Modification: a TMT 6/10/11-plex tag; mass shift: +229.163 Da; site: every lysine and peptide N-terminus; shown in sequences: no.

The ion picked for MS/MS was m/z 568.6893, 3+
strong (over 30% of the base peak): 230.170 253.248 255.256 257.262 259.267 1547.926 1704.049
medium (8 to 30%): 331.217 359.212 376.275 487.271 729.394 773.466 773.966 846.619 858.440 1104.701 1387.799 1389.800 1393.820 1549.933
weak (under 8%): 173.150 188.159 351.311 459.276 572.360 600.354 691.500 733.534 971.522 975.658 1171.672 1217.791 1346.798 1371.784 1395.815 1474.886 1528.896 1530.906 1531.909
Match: EQIEELKK
Confidence in the match: confident
Competing matches: none in contention
Chemical formula: C68[13C]12H137N14[15N]3O22; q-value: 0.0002; Observed mass: 1703.046 Da
Peak labels: 230.17: cleaved tag, 331.22: a1, 359.21: b1, 376.28: y1, 459.28: a2, 487.27: b2, 572.36: a3, 600.35: b3, 729.39: b4, 733.53: y2, 846.62: y3, 858.44: b5, 971.52: b6, 975.66: y4, 1104.70: y5, 1217.79: y6, 1704.05: precursor

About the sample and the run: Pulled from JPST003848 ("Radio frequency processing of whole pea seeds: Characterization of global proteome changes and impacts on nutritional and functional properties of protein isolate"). Biological source: Lathyrus oleraceus subsp. oleraceus. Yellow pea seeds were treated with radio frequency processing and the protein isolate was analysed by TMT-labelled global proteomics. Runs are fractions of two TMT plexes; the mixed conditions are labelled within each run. Sample conditions: material: seed protein isolate. The digesting enzyme was trypsin. The mass spectrometer was Q Exactive.